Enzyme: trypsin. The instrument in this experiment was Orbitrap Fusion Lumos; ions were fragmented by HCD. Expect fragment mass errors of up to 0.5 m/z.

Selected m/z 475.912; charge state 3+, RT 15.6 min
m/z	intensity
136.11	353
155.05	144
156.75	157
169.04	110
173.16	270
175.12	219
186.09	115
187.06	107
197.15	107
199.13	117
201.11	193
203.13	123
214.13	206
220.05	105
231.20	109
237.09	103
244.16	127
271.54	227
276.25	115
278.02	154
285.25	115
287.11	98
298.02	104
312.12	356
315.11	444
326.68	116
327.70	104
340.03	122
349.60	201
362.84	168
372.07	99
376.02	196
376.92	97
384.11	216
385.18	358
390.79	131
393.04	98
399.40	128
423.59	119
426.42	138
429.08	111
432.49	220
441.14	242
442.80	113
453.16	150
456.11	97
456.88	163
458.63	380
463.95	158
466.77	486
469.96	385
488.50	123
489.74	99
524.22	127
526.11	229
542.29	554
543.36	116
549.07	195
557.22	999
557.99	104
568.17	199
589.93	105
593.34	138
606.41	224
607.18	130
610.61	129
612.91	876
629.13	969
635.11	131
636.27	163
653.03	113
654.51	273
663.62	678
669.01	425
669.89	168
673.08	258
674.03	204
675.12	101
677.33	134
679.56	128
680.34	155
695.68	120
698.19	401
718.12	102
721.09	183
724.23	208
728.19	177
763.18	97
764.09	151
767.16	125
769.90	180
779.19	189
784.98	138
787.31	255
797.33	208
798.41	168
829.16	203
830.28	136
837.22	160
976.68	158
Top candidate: VNVHFTVSTEHR
How sure: very high
Other candidates: none close
Modified residues: none
Explained intensity: 31%
Backbone bonds with an ion: 9 of 11
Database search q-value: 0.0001
Order taken from the database: H4-T6
Peak annotations: 175.12 (y1), 312.12 (y2), 441.14 (y3), 542.29 (y4), 629.13 (y5), 315.11 (y5++), 728.19 (y6), 557.22 (y9++), 663.62 (y11++), 214.13 (b2), 698.19 (b6), 349.60 (b6++), 797.33 (b7), 399.40 (b7++), 186.09 (a2), 469.96 (p-H2O+++), 543.36 (y4 iso1)